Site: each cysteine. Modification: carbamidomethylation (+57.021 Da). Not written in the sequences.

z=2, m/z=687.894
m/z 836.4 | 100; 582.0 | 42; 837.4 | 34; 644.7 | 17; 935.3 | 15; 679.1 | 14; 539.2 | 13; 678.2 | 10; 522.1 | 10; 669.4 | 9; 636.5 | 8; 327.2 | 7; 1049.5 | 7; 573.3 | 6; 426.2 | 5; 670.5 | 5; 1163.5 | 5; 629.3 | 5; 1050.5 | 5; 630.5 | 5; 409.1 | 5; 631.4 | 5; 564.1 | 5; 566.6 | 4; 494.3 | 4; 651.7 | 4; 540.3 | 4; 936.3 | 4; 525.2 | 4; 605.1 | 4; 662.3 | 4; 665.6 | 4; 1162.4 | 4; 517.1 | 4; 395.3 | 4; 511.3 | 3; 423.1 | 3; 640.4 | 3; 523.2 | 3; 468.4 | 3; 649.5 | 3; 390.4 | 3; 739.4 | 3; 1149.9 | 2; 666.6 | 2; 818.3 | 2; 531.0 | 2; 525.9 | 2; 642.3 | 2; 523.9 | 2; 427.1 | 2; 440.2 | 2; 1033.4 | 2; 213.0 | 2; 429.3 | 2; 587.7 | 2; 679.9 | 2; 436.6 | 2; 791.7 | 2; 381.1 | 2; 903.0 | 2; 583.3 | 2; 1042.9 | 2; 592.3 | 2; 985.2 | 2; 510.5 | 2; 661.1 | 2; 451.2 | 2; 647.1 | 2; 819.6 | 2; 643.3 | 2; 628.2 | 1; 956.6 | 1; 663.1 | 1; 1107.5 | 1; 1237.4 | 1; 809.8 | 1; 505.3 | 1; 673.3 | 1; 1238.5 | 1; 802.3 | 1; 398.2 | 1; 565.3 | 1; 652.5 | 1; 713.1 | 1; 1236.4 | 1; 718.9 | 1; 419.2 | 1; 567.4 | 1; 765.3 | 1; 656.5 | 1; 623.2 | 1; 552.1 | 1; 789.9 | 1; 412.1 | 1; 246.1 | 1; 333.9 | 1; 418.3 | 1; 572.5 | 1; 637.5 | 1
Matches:
1. LVLNVPFSDSKR | near certain, 99%
Elemental formula: C62H103N17O18
Theoretical neutral mass: 1373.7667 Da
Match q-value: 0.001
From protein: Protein-arginine deiminase type-1 (PADI1, Q9ULC6)
Position in protein: 199-210
Taxon: Homo sapiens
Identified fragments: 739.4 -> y6+; 836.4 -> y7+ +P; 935.3 -> y8+ +V; 1049.5 -> y9+ +N; 525.2 -> y9++; 582.0 -> y10++ +L; 213.0 -> b2+ +LV; 440.2 -> b4+ +LN; 539.2 -> b5+ +V; 636.5 -> b6+ +P; 818.3 -> y7-H2O+; 423.1 -> b4-NH3+; 522.1 -> b5-NH3+; 511.3 -> a5+; 679.1 -> precursor-H2O++; 523.2 -> b5-NH3+ 13C; 540.3 -> b5+ 13C; 637.5 -> b6+ 13C; 837.4 -> y7+ 13C; 936.3 -> y8+ 13C; 1050.5 -> y9+ 13C

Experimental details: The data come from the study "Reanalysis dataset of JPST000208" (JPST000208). The sample was taken from Homo sapiens. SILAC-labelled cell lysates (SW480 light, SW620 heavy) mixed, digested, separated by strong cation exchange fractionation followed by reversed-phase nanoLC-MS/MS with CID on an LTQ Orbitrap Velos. Sample conditions: material: cultured cells; health: colorectal cancer; mixed cell lines: SW480 (non-metastatic) and SW620 (metastatic). Digested with trypsin. Which instrument? LTQ Orbitrap Velos. Expect fragment mass errors of up to 0.5 m/z.